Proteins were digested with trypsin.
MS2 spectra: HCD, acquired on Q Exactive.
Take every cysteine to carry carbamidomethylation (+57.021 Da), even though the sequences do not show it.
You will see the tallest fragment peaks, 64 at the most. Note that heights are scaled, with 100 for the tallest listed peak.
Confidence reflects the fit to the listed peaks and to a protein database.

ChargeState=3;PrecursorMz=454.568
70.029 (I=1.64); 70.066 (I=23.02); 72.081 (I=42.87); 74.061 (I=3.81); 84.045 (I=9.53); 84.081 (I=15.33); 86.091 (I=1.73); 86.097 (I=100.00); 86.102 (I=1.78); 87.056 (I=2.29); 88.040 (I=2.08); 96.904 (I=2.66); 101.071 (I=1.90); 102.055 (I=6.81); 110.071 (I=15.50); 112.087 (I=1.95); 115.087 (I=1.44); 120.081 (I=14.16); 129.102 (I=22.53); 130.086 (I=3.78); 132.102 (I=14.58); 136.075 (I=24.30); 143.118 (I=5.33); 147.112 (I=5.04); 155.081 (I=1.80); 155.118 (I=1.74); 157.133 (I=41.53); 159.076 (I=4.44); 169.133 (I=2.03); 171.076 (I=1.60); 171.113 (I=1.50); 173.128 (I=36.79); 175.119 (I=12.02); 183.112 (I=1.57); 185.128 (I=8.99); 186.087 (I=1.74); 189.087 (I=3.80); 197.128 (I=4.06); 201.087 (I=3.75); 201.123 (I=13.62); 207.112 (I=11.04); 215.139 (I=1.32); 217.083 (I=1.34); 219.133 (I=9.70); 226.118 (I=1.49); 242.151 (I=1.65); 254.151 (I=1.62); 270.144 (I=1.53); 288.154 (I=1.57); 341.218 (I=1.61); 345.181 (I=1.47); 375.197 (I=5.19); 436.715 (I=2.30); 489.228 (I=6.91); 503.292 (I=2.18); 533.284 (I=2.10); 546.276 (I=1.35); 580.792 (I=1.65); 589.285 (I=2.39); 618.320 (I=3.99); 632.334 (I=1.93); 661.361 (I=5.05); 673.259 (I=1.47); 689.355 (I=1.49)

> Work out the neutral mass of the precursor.
First m/z − 1.00728, then × 3: 1360.682 Da.

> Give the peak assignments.
175.12: y1 | 375.20: y3 | 503.29: y4 | 632.33: y5 | 489.23: y8 2+ | 589.29: y10 2+ | 185.13: b2 | 254.15: b3-H2O | 157.13: a2 | 270.14: internal-SLS-H2O | 288.15: internal-SLS | 84.05: E-H2O immonium | 84.08: K-NH3 immonium | 86.10: L/I immonium | 102.06: E immonium | 112.09: R-NH3 immonium

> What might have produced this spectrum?
ALSLSEEEKAER
Reliability: 99%
Lower-ranked matches: n/a